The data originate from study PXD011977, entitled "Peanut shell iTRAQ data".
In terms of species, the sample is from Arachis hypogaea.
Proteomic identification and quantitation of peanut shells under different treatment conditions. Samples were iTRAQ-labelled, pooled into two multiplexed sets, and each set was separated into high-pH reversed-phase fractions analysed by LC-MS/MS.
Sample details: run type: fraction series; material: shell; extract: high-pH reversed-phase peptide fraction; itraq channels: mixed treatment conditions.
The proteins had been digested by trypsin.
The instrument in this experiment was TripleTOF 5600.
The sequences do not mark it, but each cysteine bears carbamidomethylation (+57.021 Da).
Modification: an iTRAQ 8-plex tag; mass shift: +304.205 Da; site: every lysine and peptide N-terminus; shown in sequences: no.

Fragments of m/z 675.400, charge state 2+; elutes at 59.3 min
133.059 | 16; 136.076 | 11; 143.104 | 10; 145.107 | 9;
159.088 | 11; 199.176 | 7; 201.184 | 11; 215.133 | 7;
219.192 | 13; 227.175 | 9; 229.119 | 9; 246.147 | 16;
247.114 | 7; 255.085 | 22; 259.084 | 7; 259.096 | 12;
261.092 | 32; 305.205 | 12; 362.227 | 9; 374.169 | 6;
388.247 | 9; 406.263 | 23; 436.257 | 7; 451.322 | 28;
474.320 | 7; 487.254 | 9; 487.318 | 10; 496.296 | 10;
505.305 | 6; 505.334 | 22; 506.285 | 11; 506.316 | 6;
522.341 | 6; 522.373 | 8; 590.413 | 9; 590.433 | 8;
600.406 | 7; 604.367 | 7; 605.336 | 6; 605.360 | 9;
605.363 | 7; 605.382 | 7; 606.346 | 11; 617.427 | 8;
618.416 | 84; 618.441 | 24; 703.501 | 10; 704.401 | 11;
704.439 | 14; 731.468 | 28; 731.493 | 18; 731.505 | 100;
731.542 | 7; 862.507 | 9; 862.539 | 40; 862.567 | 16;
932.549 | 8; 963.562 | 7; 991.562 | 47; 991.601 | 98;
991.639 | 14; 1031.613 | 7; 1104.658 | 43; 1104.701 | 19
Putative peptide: TVLIMELIN (0.99)
Intensity explained: 33%; Backbone bonds with an ion: 8 of 8; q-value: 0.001; Precursor neutral mass: 1348.785 Da; Termini: one end was not made by the enzyme; Order not fixed by the main ion series: none
Assignments: y1 at 133.059 | y2 at 246.147 | b1 at 406.263 | b2 at 505.334 | b3 at 618.416 | b4 at 731.493 | b5 at 862.539 | b6 at 991.562 | b7 at 1104.658 | y2-NH3 at 229.119 | b2-H2O at 487.318 | b3-H2O at 600.406 | a3 at 590.413 | a4 at 703.501